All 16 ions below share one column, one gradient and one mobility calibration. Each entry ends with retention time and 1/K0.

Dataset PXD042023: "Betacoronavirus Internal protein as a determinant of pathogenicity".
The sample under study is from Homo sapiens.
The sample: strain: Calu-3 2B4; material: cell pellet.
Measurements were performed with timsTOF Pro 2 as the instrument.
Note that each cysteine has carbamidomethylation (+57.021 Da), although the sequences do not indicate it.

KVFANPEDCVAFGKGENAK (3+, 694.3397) RT 25.6 min; 1/K0 = 0.949
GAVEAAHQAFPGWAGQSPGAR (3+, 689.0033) RT 31.9 min; 1/K0 = 0.959
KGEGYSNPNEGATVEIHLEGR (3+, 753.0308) RT 26.5 min; 1/K0 = 0.997
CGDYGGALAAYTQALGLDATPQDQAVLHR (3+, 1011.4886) RT 48.1 min; 1/K0 = 1.175
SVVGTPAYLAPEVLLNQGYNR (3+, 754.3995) RT 48.8 min; 1/K0 = 1.034
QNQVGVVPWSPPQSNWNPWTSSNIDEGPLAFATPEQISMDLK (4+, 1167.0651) RT 56.6 min; 1/K0 = 1.015
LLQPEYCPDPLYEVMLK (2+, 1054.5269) RT 50.5 min; 1/K0 = 1.211
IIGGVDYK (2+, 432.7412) RT 22.9 min; 1/K0 = 0.798
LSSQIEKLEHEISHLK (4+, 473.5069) RT 36.8 min; 1/K0 = 0.770
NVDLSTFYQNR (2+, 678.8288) RT 36.7 min; 1/K0 = 0.978
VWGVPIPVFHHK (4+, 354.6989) RT 38.9 min; 1/K0 = 0.723
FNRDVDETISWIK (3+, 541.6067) RT 37.9 min; 1/K0 = 0.803
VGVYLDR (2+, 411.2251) RT 20.2 min; 1/K0 = 0.788
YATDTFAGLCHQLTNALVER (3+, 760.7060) RT 46.7 min; 1/K0 = 0.921
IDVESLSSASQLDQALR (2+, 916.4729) RT 43.7 min; 1/K0 = 1.116
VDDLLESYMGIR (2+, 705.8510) RT 46.3 min; 1/K0 = 1.000